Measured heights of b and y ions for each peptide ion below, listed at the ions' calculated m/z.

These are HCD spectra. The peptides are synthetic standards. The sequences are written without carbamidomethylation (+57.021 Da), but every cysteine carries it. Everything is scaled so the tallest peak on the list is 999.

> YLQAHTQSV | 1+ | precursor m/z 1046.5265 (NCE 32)
277.155 157 b2
333.177 77 y3
405.213 565 b3
434.225 118 y4
476.250 338 b4
571.283 999 y5
613.309 938 b5
642.321 427 y6
714.357 899 b6
770.379 241 y7
842.416 428 b7
883.463 72 y8
929.448 309 b8

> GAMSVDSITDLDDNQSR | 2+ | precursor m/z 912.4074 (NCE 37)
129.066 76 b2
175.119 361 y1
262.151 119 y2
347.138 174 b4
390.210 114 y3
446.207 47 b5
504.252 920 y4
619.279 747 y5
734.306 281 y6
847.390 831 y7
962.417 321 y8
1063.465 999 y9
1176.549 193 y10
1263.581 410 y11
1378.608 474 y12
1477.677 125 y13
1564.708 75 y14

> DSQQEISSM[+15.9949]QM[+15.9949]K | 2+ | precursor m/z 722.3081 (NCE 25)
147.113 60 y1
203.066 36 b2
294.148 76 y2
331.125 80 b3
422.207 66 y3
459.183 194 b4
557.249 75 y9++
569.242 95 y4
588.226 422 b5
621.279 117 y10++
656.274 311 y5
701.310 202 b6
743.306 999 y6
788.342 66 b7
856.390 527 y7
875.374 25 b8
985.433 343 y8
1113.491 242 y9
1297.504 28 b11

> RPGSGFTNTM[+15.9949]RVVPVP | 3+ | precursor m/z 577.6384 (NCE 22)
116.071 313 y1
215.139 2 y2
312.192 38 y3
352.180 3 b7++
409.201 3 b8++
411.260 3 y4
459.725 5 b9++
660.828 34 b12++
703.352 3 b7
710.362 373 b13++
710.866 251 y13++
758.888 4 b14++
808.422 999 b15++
817.395 2 b8

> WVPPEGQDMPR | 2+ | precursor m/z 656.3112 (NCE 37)
175.119 154 y1
272.172 100 y2
286.155 65 b2
403.212 318 y3
465.211 589 y8++
513.737 999 y9++
518.239 58 y4
703.319 349 y6
832.362 301 y7
929.415 679 y8
1026.467 489 y9

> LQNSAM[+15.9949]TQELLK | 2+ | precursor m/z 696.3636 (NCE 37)
147.113 437 y1
242.150 999 b2
260.197 368 y2
356.193 93 b3
373.281 248 y3
439.736 13 y7++
443.225 22 b4
502.324 290 y4
514.262 16 b5
630.382 200 y5
731.430 433 y6
878.465 227 y7
949.502 166 y8
1036.534 172 y9
1150.577 334 y10

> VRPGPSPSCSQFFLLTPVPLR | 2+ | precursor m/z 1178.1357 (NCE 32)
175.119 366 y1
256.177 379 b2
385.256 186 y3
581.377 245 y5
682.425 159 y6
724.343 169 b13++
780.885 102 b14++
795.509 62 y7
887.951 66 b16++
908.593 94 y8
1002.025 63 y18++
1050.551 999 y19++
1202.730 76 y10
1330.788 59 y11
1417.820 113 y12
1673.847 90 b15
1761.936 136 y15
1774.895 155 b16
1971.016 119 b18

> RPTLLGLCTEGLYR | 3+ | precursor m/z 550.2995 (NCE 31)
175.119 88 y1
254.161 12 b2
291.192 18 b5++
319.703 98 b6++
338.182 91 y2
355.209 12 b3
369.693 21 y6++
376.245 83 b7++
449.708 81 y7++
451.266 51 y3
456.260 25 b8++
468.293 163 b4
508.288 685 y4
581.377 168 b5
637.330 392 y5
638.398 999 b6
738.378 649 y6
751.482 630 b7
898.409 420 y7
911.513 105 b8
1011.493 11 y8
1012.561 31 b9
1068.514 47 y9
1198.625 13 b11

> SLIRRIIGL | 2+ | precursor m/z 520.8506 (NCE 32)
132.102 396 y1
189.123 999 y2
201.123 468 b2
302.207 202 y3
313.708 336 b5++
420.793 214 y7++
426.793 206 b7++
455.303 287 b8++
571.393 230 y5

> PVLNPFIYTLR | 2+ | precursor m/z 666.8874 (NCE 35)
175.119 654 y1
197.128 999 b2
288.203 62 y2
310.213 259 b3
424.255 154 b4
552.314 167 y4
665.398 108 y5
812.466 117 y6
909.519 966 y7
1023.562 287 y8
1136.646 467 y9

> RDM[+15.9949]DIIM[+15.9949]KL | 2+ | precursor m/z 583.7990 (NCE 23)
260.197 371 y2
272.135 63 b2
324.145 33 b5++
380.687 81 b6++
407.232 267 y3
419.171 23 b3
454.204 148 b7++
518.252 189 b8++
520.316 125 y4
534.198 198 b4
633.400 170 y5
647.282 231 b5
760.366 779 b6
895.463 47 y7
907.401 999 b7
1035.496 31 b8